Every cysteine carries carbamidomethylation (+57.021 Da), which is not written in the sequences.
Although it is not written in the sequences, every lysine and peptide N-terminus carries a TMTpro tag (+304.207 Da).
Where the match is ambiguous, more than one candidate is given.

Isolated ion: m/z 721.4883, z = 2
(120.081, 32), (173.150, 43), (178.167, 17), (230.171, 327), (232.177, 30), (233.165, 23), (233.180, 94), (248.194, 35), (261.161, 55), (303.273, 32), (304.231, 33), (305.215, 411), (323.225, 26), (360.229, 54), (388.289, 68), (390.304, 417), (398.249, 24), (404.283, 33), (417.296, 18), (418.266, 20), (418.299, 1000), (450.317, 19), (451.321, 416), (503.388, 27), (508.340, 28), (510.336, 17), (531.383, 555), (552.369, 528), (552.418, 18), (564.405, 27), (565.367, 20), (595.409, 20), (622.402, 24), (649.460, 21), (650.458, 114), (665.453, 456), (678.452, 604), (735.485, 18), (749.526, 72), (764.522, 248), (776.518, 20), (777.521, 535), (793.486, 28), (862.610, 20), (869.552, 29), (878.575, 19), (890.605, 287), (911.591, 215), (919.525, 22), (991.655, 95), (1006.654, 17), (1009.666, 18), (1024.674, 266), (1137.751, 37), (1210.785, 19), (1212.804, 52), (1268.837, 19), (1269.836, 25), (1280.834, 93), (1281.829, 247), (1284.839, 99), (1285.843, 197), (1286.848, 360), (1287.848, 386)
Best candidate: ILFVITK
Confidence in the match: 50%
Lower-ranked matches: LIFVLTK [50%]
Precursor neutral mass: 1440.962 Da
Interpreted peaks for the first candidate:
(120.081, 32) imm. F, (173.150, 43) ?, (178.167, 17) ?, (230.171, 327) ?, (232.177, 30) ?, (233.165, 23) internal LF-CO, (233.180, 94) ?, (248.194, 35) ?, (261.161, 55) internal LF, (303.273, 32) ?, (304.231, 33) ?, (305.215, 411) whole tag, (323.225, 26) ?, (360.229, 54) internal LFV, (388.289, 68) ?, (390.304, 417) a(1), (398.249, 24) ?, (404.283, 33) ?, (417.296, 18) ?, (418.266, 20) ?, (418.299, 1000) b(1), (450.317, 19) ?, (451.321, 416) y(1), (503.388, 27) a(2), (508.340, 28) ?, (510.336, 17) ?, (531.383, 555) b(2), (552.369, 528) y(2), (552.418, 18) ?, (564.405, 27) ?, (565.367, 20) ?, (595.409, 20) ?, (622.402, 24) ?, (649.460, 21) ?, (650.458, 114) a(3), (665.453, 456) y(3), (678.452, 604) b(3), (735.485, 18) ?, (749.526, 72) a(4), (764.522, 248) y(4), (776.518, 20) ?, (777.521, 535) b(4), (793.486, 28) ?, (862.610, 20) a(5), (869.552, 29) ?, (878.575, 19) ?, (890.605, 287) b(5), (911.591, 215) y(5), (919.525, 22) ?, (991.655, 95) b(6), (1006.654, 17) ?, (1009.666, 18) ?, (1024.674, 266) y(6), (1137.751, 37) ?, (1210.785, 19) ?, (1212.804, 52) ?, (1268.837, 19) ?, (1269.836, 25) ?, (1280.834, 93) ?, (1281.829, 247) ?, (1284.839, 99) ?, (1285.843, 197) ?, (1286.848, 360) ?, (1287.848, 386) ?

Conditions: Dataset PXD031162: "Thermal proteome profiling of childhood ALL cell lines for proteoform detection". Source species: Homo sapiens. Experimental condition: material: cells; health: childhood B cell precursor acute lymphoblastic leukemia; extract: soluble protein after heat treatment; fraction: 56. Digestion enzyme: trypsin. The spectra come from Q Exactive HF, and fragmentation was by HCD.